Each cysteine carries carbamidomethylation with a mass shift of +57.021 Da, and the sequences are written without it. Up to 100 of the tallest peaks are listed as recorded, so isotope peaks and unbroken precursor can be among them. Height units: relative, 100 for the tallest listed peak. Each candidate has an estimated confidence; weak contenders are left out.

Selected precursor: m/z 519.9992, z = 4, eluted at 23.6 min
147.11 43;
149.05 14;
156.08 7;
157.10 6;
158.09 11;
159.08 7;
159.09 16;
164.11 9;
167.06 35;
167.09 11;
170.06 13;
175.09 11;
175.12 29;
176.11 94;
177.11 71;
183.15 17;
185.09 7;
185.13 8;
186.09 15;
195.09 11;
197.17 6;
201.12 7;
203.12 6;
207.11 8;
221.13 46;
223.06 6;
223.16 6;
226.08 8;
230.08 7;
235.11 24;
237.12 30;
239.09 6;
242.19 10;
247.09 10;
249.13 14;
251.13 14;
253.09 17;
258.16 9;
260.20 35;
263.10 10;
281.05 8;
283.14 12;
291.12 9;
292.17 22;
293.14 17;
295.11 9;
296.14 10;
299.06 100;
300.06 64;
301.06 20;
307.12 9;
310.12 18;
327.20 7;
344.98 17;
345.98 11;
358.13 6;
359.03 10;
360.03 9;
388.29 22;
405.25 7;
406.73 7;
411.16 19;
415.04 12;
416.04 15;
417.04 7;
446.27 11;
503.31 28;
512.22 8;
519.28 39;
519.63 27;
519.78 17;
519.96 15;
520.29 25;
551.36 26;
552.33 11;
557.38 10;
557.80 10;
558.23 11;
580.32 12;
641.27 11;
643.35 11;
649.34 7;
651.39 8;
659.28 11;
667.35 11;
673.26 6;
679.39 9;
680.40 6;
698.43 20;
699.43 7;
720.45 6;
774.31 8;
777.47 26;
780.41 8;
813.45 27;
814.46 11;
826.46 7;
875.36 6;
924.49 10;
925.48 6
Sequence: FTTGHDFTDNQDFYKLK [near certain, 99%]
Chemical formula: C95H133N23O30 | Calculated mass: 2075.9589 Da | Mass error: +4.2 ppm | Bond coverage: 8 of 16 | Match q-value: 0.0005 | From protein: Uncharacterized protein (NITMOv2_1266, A0A0K2G9Z6) | Precursor neutral mass: 2075.968 Da | Order not fixed by the main ion series: F1-T2, T3-D6, F7-Q11
Assigned peaks:
147.11,y1
221.13,a2
242.19,y2-H2O
249.13,b2
260.20,y2
388.29,y3
551.36,y4
641.27,b6-H2O
659.28,b6
698.43,y5
699.43,y5 iso1
813.45,y6
814.46,y6 iso1
924.49,y7-NH3

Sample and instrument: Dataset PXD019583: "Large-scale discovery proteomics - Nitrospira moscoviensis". The specimen is from Nitrospira moscoviensis. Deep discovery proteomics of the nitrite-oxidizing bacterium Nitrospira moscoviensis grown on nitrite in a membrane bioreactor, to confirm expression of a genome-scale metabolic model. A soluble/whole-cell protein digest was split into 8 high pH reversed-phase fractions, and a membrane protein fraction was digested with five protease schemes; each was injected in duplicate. Conditions of this sample: strain: M-1; genome: NZ_CP011801.1; material: cells; medium: NOB mineral salts medium with nitrite; setting: membrane bioreactor, steady state; extract: membrane protein fraction (DDM solubilised). Proteins were cut into peptides with trypsin. Instrument of acquisition: Q Exactive.